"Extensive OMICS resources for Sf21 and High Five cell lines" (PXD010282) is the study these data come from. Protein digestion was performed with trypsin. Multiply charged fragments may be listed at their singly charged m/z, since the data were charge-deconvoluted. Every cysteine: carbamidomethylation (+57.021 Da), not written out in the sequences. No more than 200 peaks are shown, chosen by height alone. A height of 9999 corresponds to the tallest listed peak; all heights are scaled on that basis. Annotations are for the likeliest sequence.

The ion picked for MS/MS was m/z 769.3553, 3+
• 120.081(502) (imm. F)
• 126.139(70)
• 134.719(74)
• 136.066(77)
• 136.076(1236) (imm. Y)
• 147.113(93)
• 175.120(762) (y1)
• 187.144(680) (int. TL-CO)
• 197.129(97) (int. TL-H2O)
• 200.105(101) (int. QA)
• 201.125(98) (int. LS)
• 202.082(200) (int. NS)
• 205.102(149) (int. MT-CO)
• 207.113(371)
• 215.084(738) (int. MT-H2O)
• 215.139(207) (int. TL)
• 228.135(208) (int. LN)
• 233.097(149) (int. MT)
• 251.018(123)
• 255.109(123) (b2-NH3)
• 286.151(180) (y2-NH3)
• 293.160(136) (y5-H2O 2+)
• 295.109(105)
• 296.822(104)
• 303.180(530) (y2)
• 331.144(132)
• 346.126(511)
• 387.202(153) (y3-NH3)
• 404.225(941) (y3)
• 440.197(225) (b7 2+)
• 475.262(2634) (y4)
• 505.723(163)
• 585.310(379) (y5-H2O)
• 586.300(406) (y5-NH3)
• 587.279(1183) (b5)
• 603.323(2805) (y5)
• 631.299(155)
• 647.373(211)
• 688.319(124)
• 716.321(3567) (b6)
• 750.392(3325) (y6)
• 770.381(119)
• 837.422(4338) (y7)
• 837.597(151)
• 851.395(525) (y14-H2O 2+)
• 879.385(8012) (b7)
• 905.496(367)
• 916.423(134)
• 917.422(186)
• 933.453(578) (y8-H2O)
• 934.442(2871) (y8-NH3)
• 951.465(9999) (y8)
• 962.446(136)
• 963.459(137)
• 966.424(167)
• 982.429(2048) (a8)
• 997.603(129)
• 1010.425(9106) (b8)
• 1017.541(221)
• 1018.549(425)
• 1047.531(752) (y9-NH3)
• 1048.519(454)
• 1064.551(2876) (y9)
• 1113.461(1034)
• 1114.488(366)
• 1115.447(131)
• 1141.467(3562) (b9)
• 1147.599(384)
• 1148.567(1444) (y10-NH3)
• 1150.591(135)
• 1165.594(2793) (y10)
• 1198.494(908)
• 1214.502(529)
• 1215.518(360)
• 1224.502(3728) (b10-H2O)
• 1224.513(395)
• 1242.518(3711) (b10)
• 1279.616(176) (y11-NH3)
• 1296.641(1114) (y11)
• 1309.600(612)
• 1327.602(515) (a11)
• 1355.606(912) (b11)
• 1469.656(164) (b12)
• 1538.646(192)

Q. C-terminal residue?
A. Residue: arginine (R).

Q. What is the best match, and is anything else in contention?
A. {"DRLSDEYMMTLNSFQATQR": 0.99}

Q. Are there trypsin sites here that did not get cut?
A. 1 in total, after R2.

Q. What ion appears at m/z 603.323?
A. Assignment for m/z 603.323: y5, i.e. the last 5 residues (QATQR), charge 1+.

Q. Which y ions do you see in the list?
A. y1, y2, y3, y4, y5, y6, y7, y8, y9, y10 and y11.

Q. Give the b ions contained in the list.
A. b5, b6, b7, b8, b9, b10, b11 and b12.